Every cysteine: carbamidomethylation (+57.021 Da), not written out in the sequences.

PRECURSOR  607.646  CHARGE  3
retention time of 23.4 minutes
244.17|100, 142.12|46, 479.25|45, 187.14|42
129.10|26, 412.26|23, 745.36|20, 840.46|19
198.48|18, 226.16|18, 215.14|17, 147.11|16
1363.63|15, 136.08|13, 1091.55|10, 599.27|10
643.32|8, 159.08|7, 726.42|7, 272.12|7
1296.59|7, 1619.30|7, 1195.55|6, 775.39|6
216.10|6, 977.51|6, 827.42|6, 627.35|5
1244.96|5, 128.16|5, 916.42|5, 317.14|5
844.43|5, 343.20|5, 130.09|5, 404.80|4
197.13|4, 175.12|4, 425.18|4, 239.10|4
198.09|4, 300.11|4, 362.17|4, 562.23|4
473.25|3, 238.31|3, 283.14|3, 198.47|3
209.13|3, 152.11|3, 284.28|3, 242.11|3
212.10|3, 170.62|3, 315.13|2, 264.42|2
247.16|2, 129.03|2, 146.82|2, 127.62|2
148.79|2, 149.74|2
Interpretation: ITGGTGSGVNHNVTNPAPK
Assignment confidence: 0.99
Monoisotopic mass: 1819.9177 Da; Intensity explained: 53%; Bond coverage: 9 of 18; Protein match: Serine/threonine kinase (A0A3Q0KQK0); Location: 7-25; Organism: Schistosoma mansoni; Neutral mass: 1819.916 Da; Residues the ladder does not order: I1-T2, G4-N10, T14-N15, P16-A17
Peak assignments: 129.10 = y1-H2O | 130.09 = y1-NH3 | 147.11 = y1 | 159.08 = internal-TG | 187.14 = a2 | 197.13 = b2-H2O | 198.09 = internal-TN-H2O | 212.10 = internal-NP | 215.14 = b2 | 216.10 = internal-TN | 226.16 = y2-H2O | 244.17 = y2 | 283.14 = internal-NPA | 412.26 = y4 | 627.35 = y6 | 726.42 = y7 | 745.36 = b16-NH3++ | 775.39 = y16++ | 840.46 = y8 | 977.51 = y9

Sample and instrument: The material is from Schistosoma mansoni. The sample: material: esophageal fragment; time: adult, 45 days after mouse infection. Proteolytic enzyme: trypsin.